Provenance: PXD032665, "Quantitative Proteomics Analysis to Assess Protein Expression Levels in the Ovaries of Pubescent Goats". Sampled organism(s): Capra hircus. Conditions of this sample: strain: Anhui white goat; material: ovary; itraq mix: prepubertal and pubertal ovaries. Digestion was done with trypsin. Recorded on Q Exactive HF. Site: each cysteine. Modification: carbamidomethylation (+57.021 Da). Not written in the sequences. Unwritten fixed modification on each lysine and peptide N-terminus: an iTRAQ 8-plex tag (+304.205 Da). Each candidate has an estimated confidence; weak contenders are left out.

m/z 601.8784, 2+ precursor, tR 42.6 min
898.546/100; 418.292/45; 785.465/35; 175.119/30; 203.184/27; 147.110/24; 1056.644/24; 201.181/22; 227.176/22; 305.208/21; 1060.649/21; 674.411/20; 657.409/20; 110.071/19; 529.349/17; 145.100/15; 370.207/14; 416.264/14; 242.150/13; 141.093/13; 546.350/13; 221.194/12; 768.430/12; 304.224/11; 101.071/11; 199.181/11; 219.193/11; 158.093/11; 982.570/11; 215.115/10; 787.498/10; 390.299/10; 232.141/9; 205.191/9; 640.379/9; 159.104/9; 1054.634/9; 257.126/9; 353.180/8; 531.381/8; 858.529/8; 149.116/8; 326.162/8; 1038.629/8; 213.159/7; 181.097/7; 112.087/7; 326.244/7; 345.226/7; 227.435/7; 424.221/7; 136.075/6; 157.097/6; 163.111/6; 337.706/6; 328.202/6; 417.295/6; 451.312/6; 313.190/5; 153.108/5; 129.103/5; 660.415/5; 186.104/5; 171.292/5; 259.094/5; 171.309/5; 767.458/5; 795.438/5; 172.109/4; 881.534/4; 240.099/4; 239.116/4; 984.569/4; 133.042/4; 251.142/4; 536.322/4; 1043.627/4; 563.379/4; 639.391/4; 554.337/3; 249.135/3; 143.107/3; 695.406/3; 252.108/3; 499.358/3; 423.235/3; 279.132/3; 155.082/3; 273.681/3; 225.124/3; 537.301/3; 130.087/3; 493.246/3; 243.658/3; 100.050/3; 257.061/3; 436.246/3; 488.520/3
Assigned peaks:
m/z 101.071: immonium Q
m/z 112.087: immonium R-NH3
m/z 158.093: y1-NH3
m/z 175.119: y1
m/z 215.115: y2-NH3
m/z 232.141: y2
m/z 242.150: int ALG
m/z 313.190: int QLA
m/z 328.202: y3-NH3
m/z 345.226: y3
m/z 370.207: int QQL
m/z 390.299: a1
m/z 416.264: y4
m/z 418.292: b1
m/z 529.349: y5
m/z 546.350: b2
m/z 640.379: y6-NH3
m/z 657.409: y6
m/z 674.411: b3
m/z 768.430: y7-NH3
m/z 785.465: y7
m/z 787.498: b4
m/z 858.529: b5
Proposed sequence: LQQLALGR
Conf.: confident
Modifications: only the fixed ones
Monoisotopic mass: 1201.7450 Da
Explained intensity: 34%
Bonds covered: 7 of 7
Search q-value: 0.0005
Measured neutral mass: 1201.742 Da
Order taken from the database: none